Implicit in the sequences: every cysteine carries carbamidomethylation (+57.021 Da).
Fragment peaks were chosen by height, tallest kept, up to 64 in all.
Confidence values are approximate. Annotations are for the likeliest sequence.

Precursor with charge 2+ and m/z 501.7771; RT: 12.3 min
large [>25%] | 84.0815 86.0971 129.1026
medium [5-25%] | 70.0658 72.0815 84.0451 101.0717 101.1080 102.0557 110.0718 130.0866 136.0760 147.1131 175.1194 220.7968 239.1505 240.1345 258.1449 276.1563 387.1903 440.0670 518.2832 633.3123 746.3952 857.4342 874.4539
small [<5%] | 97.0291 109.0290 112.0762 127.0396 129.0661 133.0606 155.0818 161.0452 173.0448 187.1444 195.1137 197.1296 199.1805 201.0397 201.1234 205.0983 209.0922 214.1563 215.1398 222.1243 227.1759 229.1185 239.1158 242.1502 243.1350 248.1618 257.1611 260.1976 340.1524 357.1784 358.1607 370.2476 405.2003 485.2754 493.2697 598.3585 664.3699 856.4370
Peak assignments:
147.1131 → y(1)
276.1563 → y(2)
405.2003 → y(3)
518.2832 → y(4)
633.3123 → y(5)
746.3952 → y(6)
874.4539 → y(7)
257.1611 → b(2)
370.2476 → b(3)
485.2754 → b(4)
598.3585 → b(5)
856.4370 → b(7)
129.1026 → y(1)-H2O
130.0866 → y(1)-NH3
258.1449 → y(2)-H2O
387.1903 → y(3)-H2O
857.4342 → y(7)-NH3
239.1505 → b(2)-H2O
240.1345 → b(2)-NH3
101.1080 → a(1)
493.2697 → parent-NH3++
340.1524 → internal DLE-H2O
357.1784 → internal QID
358.1607 → internal DLE
84.0451 → immonium E-H2O
84.0815 → immonium K-NH3
86.0971 → immonium L/I
101.0717 → immonium Q
102.0557 → immonium E
Likeliest peptide: KQIDLEEK, probability 0.99
PTMs: none
Elemental formula: C43H75N11O16
Error: +0.3 ppm

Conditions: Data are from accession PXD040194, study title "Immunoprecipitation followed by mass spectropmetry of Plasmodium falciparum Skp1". In terms of species, the sample is from Plasmodium falciparum 3D7. Proteins were digested with trypsin. For these measurements the instrument was Q Exactive HF and fragmentation was done by HCD.